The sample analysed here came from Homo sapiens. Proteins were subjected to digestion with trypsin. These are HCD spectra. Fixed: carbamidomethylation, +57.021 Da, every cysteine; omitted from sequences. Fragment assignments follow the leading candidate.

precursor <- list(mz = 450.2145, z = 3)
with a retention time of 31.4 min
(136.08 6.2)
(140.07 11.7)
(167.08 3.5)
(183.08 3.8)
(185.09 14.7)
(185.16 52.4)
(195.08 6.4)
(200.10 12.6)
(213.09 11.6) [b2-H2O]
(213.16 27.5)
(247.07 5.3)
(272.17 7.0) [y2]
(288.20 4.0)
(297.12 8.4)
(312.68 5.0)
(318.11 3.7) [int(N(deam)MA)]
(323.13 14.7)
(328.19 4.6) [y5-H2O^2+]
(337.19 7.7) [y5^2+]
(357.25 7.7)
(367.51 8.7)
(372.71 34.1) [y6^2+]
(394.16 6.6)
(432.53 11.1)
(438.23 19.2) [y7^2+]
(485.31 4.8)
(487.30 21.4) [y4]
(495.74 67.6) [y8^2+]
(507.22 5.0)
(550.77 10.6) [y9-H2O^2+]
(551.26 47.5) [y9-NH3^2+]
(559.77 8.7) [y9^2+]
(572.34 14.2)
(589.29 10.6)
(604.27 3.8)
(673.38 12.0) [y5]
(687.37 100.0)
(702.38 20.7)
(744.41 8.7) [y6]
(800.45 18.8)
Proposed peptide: ETQN(deam)MAWSKPR [strong]
Chemical formula: C57H89N17O19S
Intensity explained: 41%
Backbone bonds with an ion: 7 of 10
Measured neutral mass: 1347.622 Da